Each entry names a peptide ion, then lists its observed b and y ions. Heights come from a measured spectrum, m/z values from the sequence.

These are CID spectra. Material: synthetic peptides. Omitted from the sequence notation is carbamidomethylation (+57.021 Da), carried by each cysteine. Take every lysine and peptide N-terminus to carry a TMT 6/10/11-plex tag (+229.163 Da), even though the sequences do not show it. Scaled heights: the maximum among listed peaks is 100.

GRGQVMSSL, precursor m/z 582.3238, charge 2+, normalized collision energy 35
219.134 | 15 (y2)
287.192 | 3 (b1)
306.166 | 11 (y3)
314.690 | 11 (b4^2+)
364.224 | 20 (b5^2+)
429.745 | 47 (b6^2+)
437.206 | 5 (y4)
439.232 | 4 (y8^2+)
443.293 | 11 (b2)
473.261 | 64 (b7^2+)
500.314 | 12 (b3)
516.777 | 100 (b8^2+)
536.275 | 6 (y5)
628.373 | 7 (b4)
664.333 | 1 (y6)
721.355 | 2 (y7)
727.441 | 17 (b5)
858.482 | 27 (b6)
877.456 | 2 (y8)
945.514 | 9 (b7)
1032.546 | 4 (b8)

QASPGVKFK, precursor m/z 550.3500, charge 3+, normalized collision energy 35
262.176 | 1 (y2^2+)
358.229 | 28 (b1)
376.276 | 27 (y1)
429.266 | 18 (b2)
440.805 | 21 (y3^2+)
490.339 | 9 (y4^2+)
516.298 | 35 (b3)
518.850 | 13 (y5^2+)
523.344 | 31 (y2)
563.853 | 30 (b7^2+)
567.376 | 77 (y6^2+)
610.892 | 45 (y7^2+)
613.351 | 2 (b4)
637.387 | 18 (b8^2+)
646.411 | 100 (y8^2+)
670.372 | 10 (b5)
769.441 | 10 (b6)
880.602 | 7 (y3)
979.670 | 4 (y4)
1036.692 | 2 (y5)
1133.745 | 6 (y6)

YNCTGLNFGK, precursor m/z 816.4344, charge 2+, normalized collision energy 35
376.276 | 100 (y1)
393.234 | 36 (b1)
432.761 | 2 (y6^2+)
433.297 | 58 (y2)
483.285 | 2 (y7^2+)
507.276 | 36 (b2)
563.300 | 2 (y8^2+)
580.366 | 60 (y3)
620.321 | 2 (y9^2+)
667.307 | 47 (b3)
694.409 | 89 (y4)
768.355 | 35 (b4)
825.376 | 25 (b5)
864.514 | 71 (y6)
938.460 | 38 (b6)
965.562 | 58 (y7)
1052.503 | 62 (b7)
1125.592 | 38 (y8)
1199.572 | 55 (b8)
1239.635 | 94 (y9)
1256.593 | 28 (b9)

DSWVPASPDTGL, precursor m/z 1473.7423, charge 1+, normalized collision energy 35
432.229 | 5 (b2)
502.251 | 6 (y5)
589.283 | 3 (y6)
618.308 | 44 (b3)
717.377 | 100 (b4)
757.373 | 28 (y8)
814.430 | 4 (b5)
856.441 | 5 (y9)
885.467 | 18 (b6)
972.499 | 36 (b7)
1129.552 | 3 (y11)
1184.578 | 38 (b9)
1285.626 | 7 (b10)
1342.648 | 7 (b11)

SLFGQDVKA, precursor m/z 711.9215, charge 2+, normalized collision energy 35
317.202 | 18 (b1)
430.286 | 23 (b2)
447.313 | 21 (y2)
546.381 | 99 (y3)
553.824 | 1 (y8^2+)
577.355 | 27 (b3)
634.376 | 16 (b4)
661.408 | 13 (y4)
667.398 | 75 (b8^2+)
762.435 | 11 (b5)
789.467 | 6 (y5)
846.488 | 35 (y6)
877.462 | 100 (b6)
976.530 | 14 (b7)
993.557 | 32 (y7)
1106.641 | 12 (y8)

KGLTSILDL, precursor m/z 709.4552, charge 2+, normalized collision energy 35
429.794 | 4 (b4^2+)
473.297 | 18 (y4)
529.852 | 29 (b6^2+)
586.394 | 20 (b7^2+)
587.428 | 11 (b1)
644.450 | 100 (b2)
757.534 | 1 (b3)
858.581 | 1 (b4)
945.613 | 2 (b5)
1058.697 | 2 (b6)

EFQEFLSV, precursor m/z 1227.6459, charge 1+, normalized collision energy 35
359.213 | 3 (b1)
506.281 | 7 (b2)
634.340 | 16 (b3)
763.382 | 47 (b4)
910.451 | 83 (b5)
1023.535 | 100 (b6)
1110.567 | 50 (b7)

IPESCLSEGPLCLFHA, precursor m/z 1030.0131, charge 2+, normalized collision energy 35
343.254 | 59 (b1)
374.182 | 11 (y3)
440.307 | 1 (b2)
487.266 | 8 (y4)
569.350 | 23 (b3)
647.297 | 16 (y5)
656.382 | 11 (b4)
702.326 | 1 (y12^2+)
745.842 | 1 (y13^2+)
760.381 | 3 (y6)
810.363 | 2 (y14^2+)
816.412 | 25 (b5)
857.434 | 18 (y7)
858.890 | 20 (y15^2+)
914.455 | 60 (y8)
929.496 | 61 (b6)
985.489 | 100 (b15^2+)
1016.528 | 16 (b7)
1043.498 | 6 (y9)
1130.530 | 21 (y10)
1145.571 | 86 (b8)
1202.592 | 53 (b9)
1243.614 | 8 (y11)
1299.645 | 3 (b10)
1403.645 | 5 (y12)
1412.729 | 28 (b11)
1490.677 | 21 (y13)
1572.760 | 19 (b12)
1619.719 | 2 (y14)
1685.844 | 26 (b13)
1716.772 | 99 (y15)
1832.912 | 59 (b14)

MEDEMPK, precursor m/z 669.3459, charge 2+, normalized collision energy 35
361.211 | 9 (b1)
376.276 | 13 (y1)
473.328 | 66 (y2)
489.244 | 1 (y6^2+)
490.253 | 17 (b2)
604.369 | 27 (y3)
605.280 | 100 (b3)
733.412 | 54 (y4)
734.323 | 47 (b4)
848.439 | 15 (y5)
865.363 | 39 (b5)
962.416 | 2 (b6)
977.481 | 14 (y6)